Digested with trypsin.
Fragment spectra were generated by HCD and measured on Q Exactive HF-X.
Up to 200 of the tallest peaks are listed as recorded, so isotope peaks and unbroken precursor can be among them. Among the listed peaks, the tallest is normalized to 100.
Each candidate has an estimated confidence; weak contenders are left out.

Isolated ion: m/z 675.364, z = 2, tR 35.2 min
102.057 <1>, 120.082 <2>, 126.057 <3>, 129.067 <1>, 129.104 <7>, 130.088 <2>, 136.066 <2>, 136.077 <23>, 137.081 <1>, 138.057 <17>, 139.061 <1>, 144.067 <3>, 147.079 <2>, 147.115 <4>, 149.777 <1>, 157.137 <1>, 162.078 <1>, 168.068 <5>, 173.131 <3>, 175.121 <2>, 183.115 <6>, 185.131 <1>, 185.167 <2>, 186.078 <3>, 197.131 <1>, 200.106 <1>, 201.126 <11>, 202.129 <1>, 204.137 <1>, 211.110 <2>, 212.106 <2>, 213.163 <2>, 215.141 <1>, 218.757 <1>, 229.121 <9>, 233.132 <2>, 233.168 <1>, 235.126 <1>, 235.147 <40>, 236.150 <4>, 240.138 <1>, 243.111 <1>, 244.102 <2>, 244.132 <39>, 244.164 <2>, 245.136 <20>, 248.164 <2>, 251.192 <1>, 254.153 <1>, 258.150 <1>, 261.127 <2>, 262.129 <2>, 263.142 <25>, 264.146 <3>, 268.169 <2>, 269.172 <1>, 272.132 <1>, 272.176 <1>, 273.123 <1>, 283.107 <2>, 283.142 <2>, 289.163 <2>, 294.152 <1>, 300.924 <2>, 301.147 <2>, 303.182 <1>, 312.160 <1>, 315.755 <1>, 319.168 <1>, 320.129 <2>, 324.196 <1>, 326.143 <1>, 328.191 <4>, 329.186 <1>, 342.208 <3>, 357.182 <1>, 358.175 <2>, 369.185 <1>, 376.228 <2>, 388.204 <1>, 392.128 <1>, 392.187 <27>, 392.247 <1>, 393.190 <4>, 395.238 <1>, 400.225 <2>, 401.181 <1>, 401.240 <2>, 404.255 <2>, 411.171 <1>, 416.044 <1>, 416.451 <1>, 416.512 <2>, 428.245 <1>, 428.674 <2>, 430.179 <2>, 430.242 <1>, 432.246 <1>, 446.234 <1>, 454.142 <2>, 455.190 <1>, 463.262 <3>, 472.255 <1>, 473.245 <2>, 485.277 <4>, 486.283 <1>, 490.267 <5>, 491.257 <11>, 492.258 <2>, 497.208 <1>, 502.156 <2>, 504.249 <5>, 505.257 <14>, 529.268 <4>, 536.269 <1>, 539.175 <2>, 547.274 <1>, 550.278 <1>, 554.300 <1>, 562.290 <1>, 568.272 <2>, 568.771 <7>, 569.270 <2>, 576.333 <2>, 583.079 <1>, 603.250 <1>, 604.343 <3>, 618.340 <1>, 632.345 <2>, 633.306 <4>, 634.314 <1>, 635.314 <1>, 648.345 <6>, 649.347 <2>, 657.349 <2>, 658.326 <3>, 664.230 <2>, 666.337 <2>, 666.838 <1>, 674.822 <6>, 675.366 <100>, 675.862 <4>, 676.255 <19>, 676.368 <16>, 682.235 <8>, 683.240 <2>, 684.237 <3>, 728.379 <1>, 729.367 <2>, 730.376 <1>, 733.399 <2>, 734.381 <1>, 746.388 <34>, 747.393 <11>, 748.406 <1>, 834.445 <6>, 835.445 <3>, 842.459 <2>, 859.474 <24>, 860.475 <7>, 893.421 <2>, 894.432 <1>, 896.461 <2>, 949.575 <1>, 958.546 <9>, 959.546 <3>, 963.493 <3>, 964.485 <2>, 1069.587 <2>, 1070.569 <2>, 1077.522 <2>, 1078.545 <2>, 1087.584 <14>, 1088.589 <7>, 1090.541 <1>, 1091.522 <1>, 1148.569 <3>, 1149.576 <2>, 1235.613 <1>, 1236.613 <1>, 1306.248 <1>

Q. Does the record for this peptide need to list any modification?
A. Modifications to report: none.

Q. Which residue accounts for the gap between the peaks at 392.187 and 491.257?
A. Delta = 99.070; match: valine (V) (residue mass 99.068).

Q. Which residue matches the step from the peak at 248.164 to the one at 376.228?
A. Measured gap 128.064 versus residue mass 128.059: a match to glutamine (Q).

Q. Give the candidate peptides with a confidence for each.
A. {"YVEVIAGQNQTK": 0.99}

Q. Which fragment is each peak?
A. 102.06 -> E immonium; 129.07 -> int(AG); 129.10 -> y1-H2O; 130.09 -> y1-NH3; 136.08 -> Y immonium; 137.08 -> Y immonium iso1; 147.12 -> y1; 157.14 -> int(IA-CO); 185.13 -> int(IA); 185.17 -> int(VI-CO); 201.13 -> int(VE-CO); 202.13 -> int(VE-CO) iso1; 211.11 -> int(VE-H2O); 213.16 -> int(VI); 229.12 -> int(VE); 235.15 -> a2; 236.15 -> a2 iso1; 243.11 -> int(QN); 248.16 -> y2; 263.14 -> b2; 264.15 -> b2 iso1; 324.20 -> int(EVI-H2O); 328.19 -> int(VEV); 342.21 -> int(EVI); 376.23 -> y3; 392.19 -> b3; 393.19 -> b3 iso1; 430.24 -> y8++; 463.26 -> a4; 472.26 -> y4-H2O; 473.25 -> b4-H2O; 490.27 -> y4; 491.26 -> b4; 492.26 -> b4 iso1; 604.34 -> b5; 658.33 -> y6-NH3; 675.37 -> precursor++; 675.86 -> precursor++ iso1; 728.38 -> y7-H2O; 729.37 -> y7-NH3; 730.38 -> y7-NH3 iso1; 746.39 -> y7; 747.39 -> y7 iso1; 842.46 -> b8-H2O; 859.47 -> y8; 860.48 -> y8 iso1; 958.55 -> y9; 959.55 -> y9 iso1; 1069.59 -> y10-H2O; 1070.57 -> y10-NH3; 1087.58 -> y10; 1088.59 -> y10 iso1